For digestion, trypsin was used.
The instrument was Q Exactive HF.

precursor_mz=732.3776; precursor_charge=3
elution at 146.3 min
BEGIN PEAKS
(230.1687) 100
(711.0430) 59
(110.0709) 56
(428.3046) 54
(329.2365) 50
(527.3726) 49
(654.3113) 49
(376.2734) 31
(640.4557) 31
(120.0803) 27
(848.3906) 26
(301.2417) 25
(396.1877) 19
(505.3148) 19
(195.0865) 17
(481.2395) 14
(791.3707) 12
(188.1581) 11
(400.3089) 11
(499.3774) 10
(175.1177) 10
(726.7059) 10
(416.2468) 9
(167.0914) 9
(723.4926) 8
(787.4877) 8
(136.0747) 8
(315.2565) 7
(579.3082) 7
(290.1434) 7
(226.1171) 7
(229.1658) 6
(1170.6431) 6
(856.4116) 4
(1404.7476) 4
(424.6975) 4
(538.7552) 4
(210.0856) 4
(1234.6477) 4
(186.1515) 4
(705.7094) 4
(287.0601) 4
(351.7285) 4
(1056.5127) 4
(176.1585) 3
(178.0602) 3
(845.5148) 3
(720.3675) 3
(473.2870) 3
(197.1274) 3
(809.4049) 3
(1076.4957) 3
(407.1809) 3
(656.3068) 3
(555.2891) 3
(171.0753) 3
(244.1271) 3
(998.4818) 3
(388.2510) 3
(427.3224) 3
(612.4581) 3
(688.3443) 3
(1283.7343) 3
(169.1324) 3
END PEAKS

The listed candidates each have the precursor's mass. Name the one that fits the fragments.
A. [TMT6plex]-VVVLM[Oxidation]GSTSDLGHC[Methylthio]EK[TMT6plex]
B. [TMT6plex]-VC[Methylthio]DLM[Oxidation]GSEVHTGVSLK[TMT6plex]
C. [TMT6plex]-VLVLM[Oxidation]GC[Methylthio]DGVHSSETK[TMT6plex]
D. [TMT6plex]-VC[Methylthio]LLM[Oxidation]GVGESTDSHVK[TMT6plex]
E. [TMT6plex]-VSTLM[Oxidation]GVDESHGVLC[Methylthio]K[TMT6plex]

Candidate A.

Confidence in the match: 99%
Matched peaks: imm H = 110.0709, GH-28 internal = 167.0914, GH internal = 195.0865, intact tag = 230.1687, HC[Methylthio] internal = 287.0601, a1 = 301.2417, b1 = 329.2365, y1 = 376.2734, y4(2+) = 396.1877, a2 = 400.3089, y5(2+) = 424.6975, b2 = 428.3046, y6(2+) = 481.2395, a3 = 499.3774, y2 = 505.3148, b3 = 527.3726, y7(2+) = 538.7552, a4 = 612.4581, b4 = 640.4557, y3 = 654.3113, precursor-64(3+) = 711.0430, b5-64 = 723.4926, precursor-17(3+) = 726.7059, b5 = 787.4877, y4 = 791.3707, y5 = 848.3906, y7 = 1076.4957, b10-64 = 1170.6431, b10 = 1234.6477, b11-64 = 1283.7343, b12 = 1404.7476